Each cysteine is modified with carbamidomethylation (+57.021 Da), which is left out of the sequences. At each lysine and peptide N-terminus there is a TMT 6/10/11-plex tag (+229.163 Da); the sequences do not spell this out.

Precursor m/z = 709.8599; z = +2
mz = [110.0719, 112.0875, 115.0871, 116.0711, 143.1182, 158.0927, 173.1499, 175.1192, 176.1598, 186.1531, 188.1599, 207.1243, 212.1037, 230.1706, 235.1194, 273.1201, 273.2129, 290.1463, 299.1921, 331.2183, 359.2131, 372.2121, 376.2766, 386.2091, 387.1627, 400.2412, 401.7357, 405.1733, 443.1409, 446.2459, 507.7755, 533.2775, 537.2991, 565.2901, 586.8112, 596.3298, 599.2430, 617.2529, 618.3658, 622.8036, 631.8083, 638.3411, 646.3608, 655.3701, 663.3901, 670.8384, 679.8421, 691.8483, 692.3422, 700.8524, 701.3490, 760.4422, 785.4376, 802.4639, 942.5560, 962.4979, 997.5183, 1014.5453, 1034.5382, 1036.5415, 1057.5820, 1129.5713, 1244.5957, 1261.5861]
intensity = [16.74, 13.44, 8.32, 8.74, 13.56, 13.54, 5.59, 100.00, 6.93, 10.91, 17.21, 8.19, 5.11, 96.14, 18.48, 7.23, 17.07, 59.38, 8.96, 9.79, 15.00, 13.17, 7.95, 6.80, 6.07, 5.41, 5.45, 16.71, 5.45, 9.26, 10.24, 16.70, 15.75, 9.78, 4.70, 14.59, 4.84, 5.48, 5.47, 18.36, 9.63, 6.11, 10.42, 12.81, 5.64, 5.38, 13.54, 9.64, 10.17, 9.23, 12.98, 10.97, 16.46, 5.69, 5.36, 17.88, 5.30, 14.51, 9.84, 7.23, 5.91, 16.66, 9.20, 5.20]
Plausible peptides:
1) ESSLRPDDDR [0.99]
Modified residues: only the fixed ones
Precursor mass error: +3.7 ppm
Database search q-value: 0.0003
Species: Mus musculus
Neutral mass: 1417.705 Da
Ion assignments:
immonium R-NH3 112.0875
y1-NH3 158.0927
y1 175.1192
tag ion 230.1706
y2-NH3 273.1201
y2 290.1463
a1 331.2183
b1 359.2131
y3-H2O 387.1627
b5++ 401.7357
y3 405.1733
internal PDDD 443.1409
b2 446.2459
b7++ 507.7755
b3 533.2775
b8++ 565.2901
y5-H2O 599.2430
y5 617.2529
a4 618.3658
b9++ 622.8036
b4 646.3608
precursor-H2O++ 700.8524
precursor-NH3++ 701.3490
b5-NH3 785.4376
b5 802.4639
b7-NH3 997.5183
b7 1014.5453
b8 1129.5713
b9 1244.5957

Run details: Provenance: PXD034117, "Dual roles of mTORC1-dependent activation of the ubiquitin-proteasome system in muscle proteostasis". Material from Mus musculus was analysed. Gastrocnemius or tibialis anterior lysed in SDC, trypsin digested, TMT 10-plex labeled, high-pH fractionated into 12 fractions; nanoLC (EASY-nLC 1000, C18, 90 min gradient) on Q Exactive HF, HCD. Sample conditions: material: skeletal muscle. Digestion protease: trypsin. The experiment used Q Exactive HF as its mass spectrometer.